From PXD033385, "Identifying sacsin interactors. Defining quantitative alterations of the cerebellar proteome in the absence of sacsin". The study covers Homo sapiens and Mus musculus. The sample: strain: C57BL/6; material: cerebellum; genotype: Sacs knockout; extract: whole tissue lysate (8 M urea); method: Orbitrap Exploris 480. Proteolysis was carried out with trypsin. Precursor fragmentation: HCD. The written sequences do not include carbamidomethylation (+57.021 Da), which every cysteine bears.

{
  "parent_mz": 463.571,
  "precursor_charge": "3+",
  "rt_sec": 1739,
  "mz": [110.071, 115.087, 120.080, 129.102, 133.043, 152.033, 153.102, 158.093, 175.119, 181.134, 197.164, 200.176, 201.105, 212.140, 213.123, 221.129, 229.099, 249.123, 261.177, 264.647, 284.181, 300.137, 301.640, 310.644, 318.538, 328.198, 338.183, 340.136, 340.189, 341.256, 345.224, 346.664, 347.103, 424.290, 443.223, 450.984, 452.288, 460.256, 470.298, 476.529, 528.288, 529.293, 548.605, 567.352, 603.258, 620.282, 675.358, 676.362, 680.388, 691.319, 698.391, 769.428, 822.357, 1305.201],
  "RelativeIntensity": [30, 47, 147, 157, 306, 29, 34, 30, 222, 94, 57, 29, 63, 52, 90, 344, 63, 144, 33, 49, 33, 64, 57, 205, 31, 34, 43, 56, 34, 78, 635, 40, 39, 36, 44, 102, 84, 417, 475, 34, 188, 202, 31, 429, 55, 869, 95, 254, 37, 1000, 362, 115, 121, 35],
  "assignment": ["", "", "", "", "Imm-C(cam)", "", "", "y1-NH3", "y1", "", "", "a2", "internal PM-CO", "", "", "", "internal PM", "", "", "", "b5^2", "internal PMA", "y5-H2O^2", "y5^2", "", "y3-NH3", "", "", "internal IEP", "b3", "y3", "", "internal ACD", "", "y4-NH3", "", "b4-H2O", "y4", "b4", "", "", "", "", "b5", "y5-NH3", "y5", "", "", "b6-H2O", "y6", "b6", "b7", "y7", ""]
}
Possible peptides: {"KVIEPMACDGLR": "secure, 99%"}
Calculated monoisotopic mass: 1387.6952 Da; Matched intensity: 71%; Bonds covered: 8 of 11; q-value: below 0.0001; Residues the ladder does not order: K1-I3, G10-L11